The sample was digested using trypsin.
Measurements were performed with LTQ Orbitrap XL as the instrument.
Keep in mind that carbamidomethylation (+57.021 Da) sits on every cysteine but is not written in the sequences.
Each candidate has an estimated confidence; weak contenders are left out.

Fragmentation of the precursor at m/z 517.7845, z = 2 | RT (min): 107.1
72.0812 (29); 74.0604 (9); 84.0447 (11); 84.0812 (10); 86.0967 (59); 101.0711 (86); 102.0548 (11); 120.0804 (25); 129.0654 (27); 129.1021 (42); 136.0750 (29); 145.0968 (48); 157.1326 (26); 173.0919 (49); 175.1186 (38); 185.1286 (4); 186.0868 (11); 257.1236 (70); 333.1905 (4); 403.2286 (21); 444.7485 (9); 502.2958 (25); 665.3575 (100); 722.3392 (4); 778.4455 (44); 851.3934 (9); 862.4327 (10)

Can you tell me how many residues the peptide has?
Number of residues: 9.

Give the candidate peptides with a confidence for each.
AGQIYVLDR 0.99

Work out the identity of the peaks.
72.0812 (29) immonium V; 74.0604 (9) unassigned; 84.0447 (11) immonium Q-NH3; 84.0812 (10) unassigned; 86.0967 (59) immonium L/I; 101.0711 (86) a2; 102.0548 (11) unassigned; 120.0804 (25) unassigned; 129.0654 (27) b2; 129.1021 (42) unassigned; 136.0750 (29) immonium Y; 145.0968 (48) unassigned; 157.1326 (26) unassigned; 173.0919 (49) unassigned; 175.1186 (38) y1; 185.1286 (4) unassigned; 186.0868 (11) int(GQ); 257.1236 (70) b3; 333.1905 (4) unassigned; 403.2286 (21) y3; 444.7485 (9) y7-H2O++; 502.2958 (25) y4; 665.3575 (100) y5; 722.3392 (4) unassigned; 778.4455 (44) y6; 851.3934 (9) unassigned; 862.4327 (10) unassigned